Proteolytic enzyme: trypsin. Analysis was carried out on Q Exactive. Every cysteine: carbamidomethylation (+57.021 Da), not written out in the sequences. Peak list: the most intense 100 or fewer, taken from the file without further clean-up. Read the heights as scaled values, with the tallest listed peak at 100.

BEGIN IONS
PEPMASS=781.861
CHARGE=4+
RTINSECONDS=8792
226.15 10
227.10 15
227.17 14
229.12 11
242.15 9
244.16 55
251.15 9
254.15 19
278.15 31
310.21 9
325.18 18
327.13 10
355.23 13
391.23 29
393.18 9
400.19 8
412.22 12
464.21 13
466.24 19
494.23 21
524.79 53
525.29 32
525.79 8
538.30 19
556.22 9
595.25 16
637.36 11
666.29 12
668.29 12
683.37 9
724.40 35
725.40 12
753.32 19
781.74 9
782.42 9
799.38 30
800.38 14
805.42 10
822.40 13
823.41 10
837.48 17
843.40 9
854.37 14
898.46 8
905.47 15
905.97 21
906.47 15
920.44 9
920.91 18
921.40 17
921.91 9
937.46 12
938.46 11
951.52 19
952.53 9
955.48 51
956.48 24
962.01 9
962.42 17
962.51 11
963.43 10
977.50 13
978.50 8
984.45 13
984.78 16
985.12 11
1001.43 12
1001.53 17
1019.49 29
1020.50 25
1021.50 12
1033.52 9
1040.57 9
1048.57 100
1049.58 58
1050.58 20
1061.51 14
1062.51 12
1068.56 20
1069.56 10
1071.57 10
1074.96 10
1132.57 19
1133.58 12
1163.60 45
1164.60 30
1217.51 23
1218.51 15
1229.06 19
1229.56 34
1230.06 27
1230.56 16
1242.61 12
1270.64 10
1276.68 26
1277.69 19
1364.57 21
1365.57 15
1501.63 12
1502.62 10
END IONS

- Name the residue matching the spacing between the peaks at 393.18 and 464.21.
  Observed difference: 71.03. Matching residue: alanine (A). Residue mass: 71.04.

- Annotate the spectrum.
  278.15 -> y2 +MK, 393.18 -> y3 +D, 464.21 -> y4 +A, 595.25 -> y5 +M, 666.29 -> y6 +A, 753.32 -> y7 +S, 854.37 -> y8 +T, 1001.43 -> y9 +F, 1217.51 -> y11 +SE, 1364.57 -> y12 +F, 1501.63 -> y13 +H, 920.91 -> y16^2+ +PEL, 1229.06 -> y21^2+, 668.29 -> b7, 977.50 -> b10 +PLV, 978.50 -> b10 13C, 1218.51 -> y11 13C, 1229.56 -> y21^2+ 13C, 1230.06 -> y21^2+ 13C2, 1230.56 -> y21^2+ 13C3, 1365.57 -> y12 13C, 1502.62 -> y13 13C

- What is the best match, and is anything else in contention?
  SSGDLAHPLVFCPELHFSEFTSAMADMK
Confidence: 0.99
Probably mixed in: LLQAQESAGGILDPNLSVFFPK (3+, m/z 782.09): 227.17 -> b2, 244.16 -> y2, 355.23 -> b3, 391.23 -> y3, 538.30 -> y4, 637.36 -> y5, 683.37 -> b6, 724.40 -> y6, 837.48 -> y7, 898.46 -> b9, 951.52 -> y8, 955.48 -> b10, 1048.57 -> y9, 1068.56 -> b11, 1163.60 -> y10, 1276.68 -> y11